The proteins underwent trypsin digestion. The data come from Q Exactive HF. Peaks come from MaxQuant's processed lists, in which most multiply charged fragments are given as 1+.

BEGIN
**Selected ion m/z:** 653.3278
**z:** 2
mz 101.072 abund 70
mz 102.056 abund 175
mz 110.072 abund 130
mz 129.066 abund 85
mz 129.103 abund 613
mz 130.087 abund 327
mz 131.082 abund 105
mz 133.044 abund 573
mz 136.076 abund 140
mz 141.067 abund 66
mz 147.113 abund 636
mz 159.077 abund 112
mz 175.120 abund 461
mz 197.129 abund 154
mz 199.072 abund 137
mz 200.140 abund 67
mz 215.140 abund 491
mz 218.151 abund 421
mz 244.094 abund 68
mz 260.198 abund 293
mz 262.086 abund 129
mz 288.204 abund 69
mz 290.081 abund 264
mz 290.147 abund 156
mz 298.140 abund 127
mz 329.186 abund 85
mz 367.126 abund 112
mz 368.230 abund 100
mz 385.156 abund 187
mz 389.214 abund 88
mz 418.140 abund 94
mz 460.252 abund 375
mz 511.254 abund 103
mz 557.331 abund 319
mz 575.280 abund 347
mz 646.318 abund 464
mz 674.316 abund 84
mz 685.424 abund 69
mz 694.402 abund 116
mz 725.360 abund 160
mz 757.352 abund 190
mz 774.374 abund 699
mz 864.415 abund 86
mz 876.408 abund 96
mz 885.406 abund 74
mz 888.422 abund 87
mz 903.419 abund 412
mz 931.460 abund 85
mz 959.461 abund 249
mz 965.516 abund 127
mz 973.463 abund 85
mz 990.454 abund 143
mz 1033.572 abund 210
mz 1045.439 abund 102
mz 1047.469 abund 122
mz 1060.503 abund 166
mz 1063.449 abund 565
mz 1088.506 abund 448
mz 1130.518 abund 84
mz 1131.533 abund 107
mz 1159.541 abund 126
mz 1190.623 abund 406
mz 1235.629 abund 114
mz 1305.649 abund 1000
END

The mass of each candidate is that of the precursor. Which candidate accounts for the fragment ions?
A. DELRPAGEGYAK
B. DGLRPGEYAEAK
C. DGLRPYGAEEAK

B, which is DGLRPGEYAEAK. Match counts for b and y ions: 5 for A, 9 for B and 7 for C.

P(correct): 0.99
Annotation: 147.113 -> y1 +K | 218.151 -> y2 +A | 864.415 -> y8 | 1190.623 -> y11 +GLR | 725.360 -> b7 | 888.422 -> b8 +Y | 959.461 -> b9 +A | 1088.506 -> b10 +E | 1159.541 -> b11 +A | 129.103 -> y1-H2O | 130.087 -> y1-NH3 | 200.140 -> y2-H2O | 329.186 -> y3-H2O | 290.147 -> b6-NH3^2+ | 931.460 -> a9 | 1060.503 -> a10 | 1305.649 -> precursor | 102.056 -> imm. E | 136.076 -> imm. Y